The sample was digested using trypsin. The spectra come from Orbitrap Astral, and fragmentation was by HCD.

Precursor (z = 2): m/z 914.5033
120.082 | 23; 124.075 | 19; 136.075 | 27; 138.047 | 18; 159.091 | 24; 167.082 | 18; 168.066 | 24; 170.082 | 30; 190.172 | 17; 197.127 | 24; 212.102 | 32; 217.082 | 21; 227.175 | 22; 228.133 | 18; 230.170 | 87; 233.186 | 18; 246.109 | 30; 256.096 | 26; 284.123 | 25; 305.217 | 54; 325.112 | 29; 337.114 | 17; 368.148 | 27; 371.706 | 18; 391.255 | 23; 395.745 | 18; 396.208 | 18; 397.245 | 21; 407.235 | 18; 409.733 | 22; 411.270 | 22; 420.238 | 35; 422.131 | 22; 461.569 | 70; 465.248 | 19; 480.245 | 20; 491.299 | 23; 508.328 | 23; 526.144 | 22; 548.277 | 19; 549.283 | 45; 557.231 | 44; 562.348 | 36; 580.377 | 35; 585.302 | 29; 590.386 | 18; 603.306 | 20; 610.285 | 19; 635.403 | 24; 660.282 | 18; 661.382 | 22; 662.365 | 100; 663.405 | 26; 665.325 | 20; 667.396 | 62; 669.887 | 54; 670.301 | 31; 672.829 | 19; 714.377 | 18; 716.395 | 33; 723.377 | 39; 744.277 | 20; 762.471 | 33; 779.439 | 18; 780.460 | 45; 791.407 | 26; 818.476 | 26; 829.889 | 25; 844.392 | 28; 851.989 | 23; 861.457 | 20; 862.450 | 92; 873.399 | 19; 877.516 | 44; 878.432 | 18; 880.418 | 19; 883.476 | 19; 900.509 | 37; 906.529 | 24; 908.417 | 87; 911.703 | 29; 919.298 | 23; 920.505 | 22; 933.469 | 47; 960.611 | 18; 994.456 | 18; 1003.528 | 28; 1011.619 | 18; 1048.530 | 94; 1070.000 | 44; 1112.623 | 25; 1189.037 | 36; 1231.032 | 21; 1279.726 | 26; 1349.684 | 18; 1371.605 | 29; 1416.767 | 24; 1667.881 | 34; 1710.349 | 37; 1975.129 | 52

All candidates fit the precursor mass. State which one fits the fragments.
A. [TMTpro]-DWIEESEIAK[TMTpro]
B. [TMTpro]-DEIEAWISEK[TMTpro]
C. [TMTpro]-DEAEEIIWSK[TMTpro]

B
Matches among the b and y ions: 1 for A, 8 for B and 3 for C.

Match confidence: firm, 99%
Annotated peaks: {"159.091": "imm(W)", "305.217": "intact tag", "420.238": "b1", "549.283": "b2", "562.348": "y2-H2O", "662.365": "b3", "667.396": "y3", "762.471": "y4-H2O", "791.407": "b4", "862.450": "b5", "1048.530": "b6", "1279.726": "y8"}